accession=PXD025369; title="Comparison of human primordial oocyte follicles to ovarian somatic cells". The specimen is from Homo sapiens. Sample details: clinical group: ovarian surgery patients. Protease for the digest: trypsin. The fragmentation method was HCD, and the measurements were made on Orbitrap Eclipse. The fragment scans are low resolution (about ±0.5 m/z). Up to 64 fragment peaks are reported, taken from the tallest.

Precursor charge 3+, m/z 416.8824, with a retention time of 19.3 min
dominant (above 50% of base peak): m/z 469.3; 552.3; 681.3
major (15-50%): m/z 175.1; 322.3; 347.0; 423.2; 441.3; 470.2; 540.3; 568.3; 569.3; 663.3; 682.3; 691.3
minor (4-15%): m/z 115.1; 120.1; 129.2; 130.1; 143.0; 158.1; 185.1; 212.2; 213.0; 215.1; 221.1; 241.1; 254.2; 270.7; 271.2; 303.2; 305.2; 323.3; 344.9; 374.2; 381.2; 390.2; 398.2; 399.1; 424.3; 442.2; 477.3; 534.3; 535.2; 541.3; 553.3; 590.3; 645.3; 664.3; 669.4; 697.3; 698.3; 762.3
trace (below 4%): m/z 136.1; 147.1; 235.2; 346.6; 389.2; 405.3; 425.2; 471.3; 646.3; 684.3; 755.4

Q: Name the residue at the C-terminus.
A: Arginine (R).

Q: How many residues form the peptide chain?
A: Peptide length = 11 residues.

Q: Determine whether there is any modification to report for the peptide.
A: Nope.

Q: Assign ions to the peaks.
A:
- 175.1: y1
- 322.3: y2
- 423.2: y3
- 212.2: y3^2
- 552.3: y4
- 681.3: y5
- 254.2: b2
- 398.2: b4
- 469.3: b5
- 235.2: b5^2
- 568.3: b6
- 697.3: b7
- 158.1: y1-NH3
- 305.2: y2-NH3
- 534.3: y4-H2O
- 663.3: y5-H2O
- 381.2: b4-NH3
- 120.1: immonium F
- 424.3: y3 13C
- 470.2: b5 13C
- 553.3: y4 13C
- 569.3: b6 13C
- 664.3: y5-H2O 13C
- 682.3: y5 13C
- 698.3: b7 13C

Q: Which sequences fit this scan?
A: PRSGAVEETFR
Chance of being right: 99%
Lower-ranked matches: none close